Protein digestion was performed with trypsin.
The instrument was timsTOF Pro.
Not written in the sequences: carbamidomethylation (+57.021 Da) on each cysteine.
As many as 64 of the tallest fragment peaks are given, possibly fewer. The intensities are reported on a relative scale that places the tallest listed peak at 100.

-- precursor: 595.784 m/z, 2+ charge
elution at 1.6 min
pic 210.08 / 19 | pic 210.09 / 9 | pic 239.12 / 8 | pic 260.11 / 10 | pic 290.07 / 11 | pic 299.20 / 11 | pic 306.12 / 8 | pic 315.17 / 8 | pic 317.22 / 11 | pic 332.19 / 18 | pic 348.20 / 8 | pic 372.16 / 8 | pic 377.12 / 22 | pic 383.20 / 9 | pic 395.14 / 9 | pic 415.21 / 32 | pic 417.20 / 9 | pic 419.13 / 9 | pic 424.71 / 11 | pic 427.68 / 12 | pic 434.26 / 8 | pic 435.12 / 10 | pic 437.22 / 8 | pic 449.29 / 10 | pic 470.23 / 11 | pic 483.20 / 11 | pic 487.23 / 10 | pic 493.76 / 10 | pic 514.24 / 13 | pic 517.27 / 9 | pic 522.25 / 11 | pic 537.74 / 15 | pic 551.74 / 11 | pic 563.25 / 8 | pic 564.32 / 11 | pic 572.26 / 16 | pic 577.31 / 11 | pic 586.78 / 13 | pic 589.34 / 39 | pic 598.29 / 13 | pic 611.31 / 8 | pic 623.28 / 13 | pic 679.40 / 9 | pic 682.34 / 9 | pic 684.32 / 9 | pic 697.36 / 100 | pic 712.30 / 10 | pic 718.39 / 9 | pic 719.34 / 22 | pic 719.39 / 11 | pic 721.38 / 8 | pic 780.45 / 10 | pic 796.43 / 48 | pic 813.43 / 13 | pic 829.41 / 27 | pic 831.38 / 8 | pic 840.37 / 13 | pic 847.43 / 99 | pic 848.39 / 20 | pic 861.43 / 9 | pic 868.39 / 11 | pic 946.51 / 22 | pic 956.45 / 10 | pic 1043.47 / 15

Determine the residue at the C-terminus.
It is lysine (K).

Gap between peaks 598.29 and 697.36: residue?
Between the peaks lies a gap of 99.07, matching valine (V), for which the residue mass is 99.07.

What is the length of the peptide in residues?
10 residues.

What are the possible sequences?
FSCVVEHQGK (prob. 99%)

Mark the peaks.
y3-NH3 315.17, y3 332.19, b3-H2O 377.12, b3 395.14, y8-NH3^2+ 470.23, y9^2+ 522.25, precursor-H2O^2+ 586.78, y5 598.29, y6 697.36, y7 796.43, y8 956.45, y9 1043.47

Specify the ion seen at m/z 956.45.
Identity of m/z 956.45: y8 - the last 8 residues (CVVEHQGK), charge 1+.

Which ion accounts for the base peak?
The peak at m/z 697.36 belongs to y6, i.e. the last 6 residues (VEHQGK), charge 1+.